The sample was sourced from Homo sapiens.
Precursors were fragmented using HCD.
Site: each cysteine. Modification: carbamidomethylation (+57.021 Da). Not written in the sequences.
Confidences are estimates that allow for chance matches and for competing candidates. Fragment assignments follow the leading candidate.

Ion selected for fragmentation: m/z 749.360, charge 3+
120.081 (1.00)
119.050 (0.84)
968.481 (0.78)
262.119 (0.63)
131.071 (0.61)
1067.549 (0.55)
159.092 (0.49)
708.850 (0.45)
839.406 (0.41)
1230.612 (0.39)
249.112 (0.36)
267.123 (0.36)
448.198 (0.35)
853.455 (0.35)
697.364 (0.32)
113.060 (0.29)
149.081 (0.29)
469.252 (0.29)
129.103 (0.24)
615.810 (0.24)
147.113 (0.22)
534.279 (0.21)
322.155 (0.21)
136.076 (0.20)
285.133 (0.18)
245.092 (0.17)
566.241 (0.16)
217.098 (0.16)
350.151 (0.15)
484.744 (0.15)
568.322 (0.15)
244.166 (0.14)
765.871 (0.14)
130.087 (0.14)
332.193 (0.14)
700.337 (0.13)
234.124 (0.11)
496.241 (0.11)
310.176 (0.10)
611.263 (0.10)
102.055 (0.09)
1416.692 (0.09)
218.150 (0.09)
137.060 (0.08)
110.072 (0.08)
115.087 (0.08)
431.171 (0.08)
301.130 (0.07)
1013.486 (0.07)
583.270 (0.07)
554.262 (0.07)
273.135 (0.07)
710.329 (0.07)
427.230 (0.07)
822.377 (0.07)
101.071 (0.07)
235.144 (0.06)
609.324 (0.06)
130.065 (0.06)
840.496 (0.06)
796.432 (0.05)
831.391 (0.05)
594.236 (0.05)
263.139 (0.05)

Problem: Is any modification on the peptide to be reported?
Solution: Negative.

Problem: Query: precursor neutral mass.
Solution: The m/z less the proton mass (1.00728), all multiplied by 3, is 2245.058 Da.

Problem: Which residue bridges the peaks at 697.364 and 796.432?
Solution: The residue matching the gap of 99.068 is valine (V), residue mass 99.068.

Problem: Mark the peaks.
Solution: [(147.113, "y1 +K"), (218.150, "y2 +A"), (332.193, "y3 +N"), (469.252, "y4 +H"), (568.322, "y5 +V"), (697.364, "y6 +E"), (796.432, "y7 +V"), (853.455, "y8 +G"), (427.230, "y8++"), (968.481, "y9 +D"), (484.744, "y9++"), (1067.549, "y10 +V"), (534.279, "y10++"), (1230.612, "y11 +Y"), (615.810, "y11++"), (1416.692, "y12 +W"), (708.850, "y12++"), (765.871, "y13++ +N"), (839.406, "y14++ +F"), (129.103, "y1-H2O"), (130.087, "y1-NH3"), (700.337, "y12-NH3++"), (234.124, "internal-FN-CO"), (235.144, "internal-YV-CO"), (262.119, "internal-FN"), (263.139, "internal-YV"), (273.135, "internal-NW-CO"), (301.130, "internal-NW"), (322.155, "internal-WY-CO"), (350.151, "internal-WY"), (448.198, "internal-FNW"), (611.263, "internal-FNWY"), (102.055, "E immonium"), (110.072, "H immonium"), (120.081, "F immonium"), (136.076, "Y immonium"), (159.092, "W immonium")]

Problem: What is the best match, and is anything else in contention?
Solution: {"DPEVKFNWYVDGVEVHNAK": 0.90}

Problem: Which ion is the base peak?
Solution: m/z 120.081 is labelled F immonium, which refers to the immonium ion of phenylalanine.